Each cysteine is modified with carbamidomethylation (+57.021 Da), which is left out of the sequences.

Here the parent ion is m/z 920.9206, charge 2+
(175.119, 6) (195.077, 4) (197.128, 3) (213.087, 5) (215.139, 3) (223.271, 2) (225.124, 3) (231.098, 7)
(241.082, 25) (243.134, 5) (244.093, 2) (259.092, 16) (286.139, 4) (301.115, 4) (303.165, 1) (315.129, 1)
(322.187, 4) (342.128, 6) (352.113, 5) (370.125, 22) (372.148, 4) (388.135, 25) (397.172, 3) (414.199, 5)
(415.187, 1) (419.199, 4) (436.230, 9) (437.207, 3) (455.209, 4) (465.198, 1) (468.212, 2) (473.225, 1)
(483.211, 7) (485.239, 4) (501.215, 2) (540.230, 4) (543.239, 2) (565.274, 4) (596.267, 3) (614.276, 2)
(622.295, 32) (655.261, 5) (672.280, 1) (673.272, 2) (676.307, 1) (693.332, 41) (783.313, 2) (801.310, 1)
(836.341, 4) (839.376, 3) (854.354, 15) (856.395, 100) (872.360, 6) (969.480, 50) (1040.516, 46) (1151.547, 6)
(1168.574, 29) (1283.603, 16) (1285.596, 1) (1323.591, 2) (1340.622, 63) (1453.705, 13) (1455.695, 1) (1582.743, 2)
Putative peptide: EEELGDQAIYAGENFR
Confidence: 0.99
Next best: -
Elemental formula: C79H117N21O30 | Monoisotopic mass: 1839.8275 Da | Matched intensity: 92% | Backbone bonds with an ion: 14 of 15 | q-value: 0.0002 | Species: Verticillium dahliae | Precursor neutral mass: 1839.827 Da | Peptide ends: one end was not made by the enzyme | Order not shown by the fragments: none
Labelled peaks: 856.395 -> y7 | 1340.622 -> y12 | 969.480 -> y8 | 1040.516 -> y9 | 693.332 -> y6 | 622.295 -> y5 | 1168.574 -> y10 | 241.082 -> b2-18 | 388.135 -> b3 | 370.125 -> b3-18 | 1283.603 -> y11 | 259.092 -> b2 | 854.354 -> b8-18 | 1453.705 -> y13 | 436.230 -> y3 | 231.098 -> a2 | 483.211 -> b4-18 | 175.119 -> y1 | 872.360 -> b8 | 1151.547 -> y10-17 | 655.261 -> b6-18 | 414.199 -> LGDQ internal | 243.134 -> EL internal | 301.115 -> GDQ internal | 372.148 -> GDQA internal | 565.274 -> y4 | 485.239 -> y8(2+) | 419.199 -> y3-17 | 286.139 -> LGD internal | 540.230 -> b5-18 | 322.187 -> y2 | 839.376 -> y7-17 | 215.139 -> EL-28 internal | 225.124 -> EL-18 internal | 244.093 -> DQ internal | 1582.743 -> y14 | 783.313 -> b7-18 | 501.215 -> b4 | 1323.591 -> y12-17 | 673.272 -> b6 | 676.307 -> y6-17 | 473.225 -> a4 | 315.129 -> DQA internal

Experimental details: Species: Verticillium dahliae JR2. Recorded for this sample: strain: JR2; material: mycelium; medium: simulated xylem medium; time: 2 days; extract: GFP pull-down eluate. Digestion of the proteins employed trypsin. Mass spectrometer: Q Exactive HF. Peaks come from MaxQuant's processed lists, in which most multiply charged fragments are given as 1+.